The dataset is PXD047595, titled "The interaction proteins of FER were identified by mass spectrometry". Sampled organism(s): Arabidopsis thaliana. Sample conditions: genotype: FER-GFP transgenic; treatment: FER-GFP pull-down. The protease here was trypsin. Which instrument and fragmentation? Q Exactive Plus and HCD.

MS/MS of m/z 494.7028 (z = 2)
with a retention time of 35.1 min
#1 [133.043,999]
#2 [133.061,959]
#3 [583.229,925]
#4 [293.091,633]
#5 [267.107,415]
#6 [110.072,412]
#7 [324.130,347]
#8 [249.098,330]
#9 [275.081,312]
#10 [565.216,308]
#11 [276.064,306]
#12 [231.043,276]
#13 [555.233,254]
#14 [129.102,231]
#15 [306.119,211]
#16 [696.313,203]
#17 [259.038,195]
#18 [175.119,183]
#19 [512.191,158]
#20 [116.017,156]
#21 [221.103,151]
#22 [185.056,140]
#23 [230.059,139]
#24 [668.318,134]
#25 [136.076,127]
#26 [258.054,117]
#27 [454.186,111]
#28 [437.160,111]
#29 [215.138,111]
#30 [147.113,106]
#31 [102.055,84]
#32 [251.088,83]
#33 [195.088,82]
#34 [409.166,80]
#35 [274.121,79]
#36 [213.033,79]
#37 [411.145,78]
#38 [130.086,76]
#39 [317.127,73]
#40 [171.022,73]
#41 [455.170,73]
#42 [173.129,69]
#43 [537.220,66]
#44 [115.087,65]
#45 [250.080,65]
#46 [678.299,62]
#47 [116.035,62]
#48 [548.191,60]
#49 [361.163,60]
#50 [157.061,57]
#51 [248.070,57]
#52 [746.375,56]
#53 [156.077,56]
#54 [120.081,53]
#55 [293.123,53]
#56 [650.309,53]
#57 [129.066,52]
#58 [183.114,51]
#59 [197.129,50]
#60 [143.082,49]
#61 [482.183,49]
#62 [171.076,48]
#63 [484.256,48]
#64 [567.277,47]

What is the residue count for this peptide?
The peptide is 9 residues long.

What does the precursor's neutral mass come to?
987.391 Da, calculated as (m/z − 1.00728) × 2.

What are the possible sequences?
EHGMGAIC[+57.0215]N, confident

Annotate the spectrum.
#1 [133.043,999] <imm(C(cam))>
#2 [133.061,959] <y_1>
#3 [583.229,925] <b_6>
#4 [293.091,633] <y_2>
#5 [267.107,415] <b_2>
#6 [110.072,412] <imm(H)>
#7 [324.130,347] <b_3>
#8 [249.098,330] <b_2-18>
#9 [275.081,312] <y_2-18>
#10 [565.216,308] <b_6-18>
#11 [276.064,306] <y_2-17>
#12 [231.043,276] <unknown>
#13 [555.233,254] <a_6>
#14 [129.102,231] <unknown>
#15 [306.119,211] <b_3-18>
#16 [696.313,203] <b_7>
#17 [259.038,195] <unknown>
#18 [175.119,183] <unknown>
#19 [512.191,158] <b_5>
#20 [116.017,156] <unknown>
#21 [221.103,151] <unknown>
#22 [185.056,140] <unknown>
#23 [230.059,139] <unknown>
#24 [668.318,134] <a_7>
#25 [136.076,127] <unknown>
#26 [258.054,117] <unknown>
#27 [454.186,111] <unknown>
#28 [437.160,111] <b_4-18>
#29 [215.138,111] <unknown>
#30 [147.113,106] <unknown>
#31 [102.055,84] <a_1>
#32 [251.088,83] <unknown>
#33 [195.088,82] <internal HG>
#34 [409.166,80] <unknown>
#35 [274.121,79] <internal IC[+57.0215]>
#36 [213.033,79] <unknown>
#37 [411.145,78] <unknown>
#38 [130.086,76] <unknown>
#39 [317.127,73] <internal GMGA>
#40 [171.022,73] <unknown>
#41 [455.170,73] <b_4>
#42 [173.129,69] <unknown>
#43 [537.220,66] <unknown>
#44 [115.087,65] <unknown>
#45 [250.080,65] <unknown>
#46 [678.299,62] <b_7-18>
#47 [116.035,62] <y_1-17>
#48 [548.191,60] <unknown>
#49 [361.163,60] <unknown>
#50 [157.061,57] <unknown>
#51 [248.070,57] <unknown>
#52 [746.375,56] <unknown>
#53 [156.077,56] <unknown>
#54 [120.081,53] <unknown>
#55 [293.123,53] <unknown>
#56 [650.309,53] <unknown>
#57 [129.066,52] <internal GA>
#58 [183.114,51] <unknown>
#59 [197.129,50] <unknown>
#60 [143.082,49] <unknown>
#61 [482.183,49] <unknown>
#62 [171.076,48] <unknown>
#63 [484.256,48] <unknown>
#64 [567.277,47] <unknown>